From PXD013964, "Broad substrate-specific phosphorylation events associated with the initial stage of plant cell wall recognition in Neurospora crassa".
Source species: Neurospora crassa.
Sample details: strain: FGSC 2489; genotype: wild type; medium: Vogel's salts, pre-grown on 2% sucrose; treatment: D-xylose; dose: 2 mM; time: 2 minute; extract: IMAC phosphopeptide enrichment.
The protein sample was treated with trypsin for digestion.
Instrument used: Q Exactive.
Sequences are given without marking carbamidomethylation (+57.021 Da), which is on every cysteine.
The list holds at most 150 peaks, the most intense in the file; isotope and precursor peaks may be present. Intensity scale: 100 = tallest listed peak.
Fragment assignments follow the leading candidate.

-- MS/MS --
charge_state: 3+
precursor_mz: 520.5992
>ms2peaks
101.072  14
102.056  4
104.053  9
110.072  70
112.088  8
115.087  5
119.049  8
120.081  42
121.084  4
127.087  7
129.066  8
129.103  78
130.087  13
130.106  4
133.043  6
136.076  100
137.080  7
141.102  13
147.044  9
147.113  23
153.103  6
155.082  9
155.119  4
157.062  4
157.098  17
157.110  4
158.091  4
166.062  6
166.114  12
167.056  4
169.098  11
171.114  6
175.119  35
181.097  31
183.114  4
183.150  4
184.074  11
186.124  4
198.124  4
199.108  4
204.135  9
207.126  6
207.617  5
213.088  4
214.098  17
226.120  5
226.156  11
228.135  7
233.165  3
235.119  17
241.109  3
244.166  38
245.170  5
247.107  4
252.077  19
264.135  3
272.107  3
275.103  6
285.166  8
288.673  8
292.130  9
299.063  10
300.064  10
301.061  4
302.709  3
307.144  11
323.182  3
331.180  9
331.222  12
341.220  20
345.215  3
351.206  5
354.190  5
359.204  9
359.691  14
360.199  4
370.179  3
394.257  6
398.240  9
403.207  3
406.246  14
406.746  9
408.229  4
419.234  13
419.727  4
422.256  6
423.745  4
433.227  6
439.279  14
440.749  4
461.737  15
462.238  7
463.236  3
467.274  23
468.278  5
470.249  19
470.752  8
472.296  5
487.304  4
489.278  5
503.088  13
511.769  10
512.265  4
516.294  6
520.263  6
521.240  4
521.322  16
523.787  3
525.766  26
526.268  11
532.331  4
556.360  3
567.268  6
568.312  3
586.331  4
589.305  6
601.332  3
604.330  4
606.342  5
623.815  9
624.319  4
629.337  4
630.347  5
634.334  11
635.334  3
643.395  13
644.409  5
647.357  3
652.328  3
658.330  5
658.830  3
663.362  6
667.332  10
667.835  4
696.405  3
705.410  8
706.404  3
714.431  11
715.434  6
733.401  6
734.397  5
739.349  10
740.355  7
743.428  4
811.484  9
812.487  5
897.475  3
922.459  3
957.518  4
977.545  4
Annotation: immonium Q at 101.07; immonium H at 110.07; y(1)-H2O at 129.10; y(1)-NH3 at 130.09; y(1)-H2O 13C at 130.11; immonium Y at 136.08; immonium Y 13C at 137.08; y(1) at 147.11; y(2)-H2O at 226.16; y(2) at 244.17; y(2) 13C at 245.17; a(2) at 264.14; b(2)-NH3 at 275.10; b(2) at 292.13; y(3) at 345.22; y(8)++ at 440.75; y(9)++ at 489.28; y(6) at 630.35; y(7) at 743.43; y(9) at 977.55
Putative IDs:
1) YQYQPHIDGITPK, probability 99%
Modifications: none | Formula: C72H106N18O21 | Precursor error: -1.4 ppm | Share of listed intensity explained: 28% | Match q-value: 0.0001 | Organism: Neurospora crassa | Precursor neutral mass: 1558.776 Da | Order not shown by the fragments: Y1-Q2, Y3-Q4, D8-I10